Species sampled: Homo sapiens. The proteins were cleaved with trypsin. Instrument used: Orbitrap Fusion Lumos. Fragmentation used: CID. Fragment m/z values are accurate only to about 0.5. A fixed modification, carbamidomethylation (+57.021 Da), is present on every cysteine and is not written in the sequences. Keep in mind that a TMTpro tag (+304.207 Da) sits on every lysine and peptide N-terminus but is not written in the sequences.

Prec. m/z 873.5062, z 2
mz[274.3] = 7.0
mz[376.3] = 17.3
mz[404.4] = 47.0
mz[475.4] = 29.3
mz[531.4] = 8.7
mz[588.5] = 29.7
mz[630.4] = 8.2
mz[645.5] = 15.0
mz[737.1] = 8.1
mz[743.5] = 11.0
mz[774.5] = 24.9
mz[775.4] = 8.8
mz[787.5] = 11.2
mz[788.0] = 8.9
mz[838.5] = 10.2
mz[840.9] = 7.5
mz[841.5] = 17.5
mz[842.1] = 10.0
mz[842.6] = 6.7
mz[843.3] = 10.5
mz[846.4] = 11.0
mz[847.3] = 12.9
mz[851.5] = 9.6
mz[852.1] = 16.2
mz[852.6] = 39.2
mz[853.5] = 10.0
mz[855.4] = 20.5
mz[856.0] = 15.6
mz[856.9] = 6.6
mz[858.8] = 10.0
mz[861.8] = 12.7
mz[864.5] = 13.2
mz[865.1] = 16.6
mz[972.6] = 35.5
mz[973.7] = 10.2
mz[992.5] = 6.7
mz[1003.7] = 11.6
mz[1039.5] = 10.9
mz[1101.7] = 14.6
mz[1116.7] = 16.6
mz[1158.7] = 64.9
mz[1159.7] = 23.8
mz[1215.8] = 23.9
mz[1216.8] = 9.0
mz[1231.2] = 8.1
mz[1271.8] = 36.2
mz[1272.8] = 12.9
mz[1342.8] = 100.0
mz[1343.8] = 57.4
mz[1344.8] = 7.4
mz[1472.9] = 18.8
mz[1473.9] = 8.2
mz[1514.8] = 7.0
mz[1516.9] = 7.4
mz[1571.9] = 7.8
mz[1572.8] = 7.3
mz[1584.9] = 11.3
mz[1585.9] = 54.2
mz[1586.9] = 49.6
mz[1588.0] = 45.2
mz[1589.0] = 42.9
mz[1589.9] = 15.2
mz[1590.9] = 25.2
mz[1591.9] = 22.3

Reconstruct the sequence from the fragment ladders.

At charge 2+, a precursor m/z of 873.5062 gives a neutral mass of 1744.998 Da.

Beginning at water plus a proton (19.018), read the y ions from the C-terminus:
y2 274.3: +255.3 = maybe R + V; order not shown
y4 531.4: +257.1 = maybe A + W, or C(+57.02) + P, or E + Q, or R + T; order not shown
y5 630.4: +99.0 = V
y6 743.5: +113.1 = L/I
y8 972.6: +229.1 = maybe D + N, or Q + T; order not shown
y9 1101.7: +129.1 = E
y10 1158.7: +57.0 = G
y11 1271.8: +113.1 = L/I
y12 1342.8: +71.0 = A
The gap from the last y ion to the whole peptide (MH+) is 403.2, which corresponds to V with the terminal +304.21

b series, read from the N-terminus, starting from a proton (1.007):
b1 404.4: +403.4 = V with the terminal +304.21
b2 475.4: +71.0 = A
b3 588.5: +113.1 = L/I
b4 645.5: +57.0 = G
b5 774.5: +129.0 = E
b7 1003.7: +229.2 = maybe D + N, or Q + T; order not shown
b8 1116.7: +113.0 = L/I
b9 1215.8: +99.1 = V
b11 1472.9: +257.1 = maybe A + W, or C(+57.02) + P, or E + Q, or R + T; order not shown
b12 1571.9: +99.0 = V
Mass difference, last b ion to MH+ minus H2O: 156.1 = R

These steps get as far as VALGE[229.2]LV[257.1]VR, leaving the gaps open. I and L are not distinguished.

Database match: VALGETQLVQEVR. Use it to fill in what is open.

229.2: TQ, 229.106 by calculation
257.1: QE, 257.101 by calculation
The peptide's calculated mass is 1745.001 Da.

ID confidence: 99%
Ions assigned: {"y2": 274.3, "a1": 376.3, "b1": 404.4, "b2": 475.4, "y4": 531.4, "b3": 588.5, "y5": 630.4, "b4": 645.5, "y6": 743.5, "b5": 774.5, "b5 M+1": 775.4, "p-H2O 2+": 864.5, "y8": 972.6, "y8 M+1": 973.7, "b7": 1003.7, "y9": 1101.7, "b8": 1116.7, "y10": 1158.7, "y10 M+1": 1159.7, "b9": 1215.8, "b9 M+1": 1216.8, "y11": 1271.8, "y11 M+1": 1272.8, "y12": 1342.8, "b11": 1472.9, "b11 M+1": 1473.9, "b12": 1571.9, "b12 M+1": 1572.8}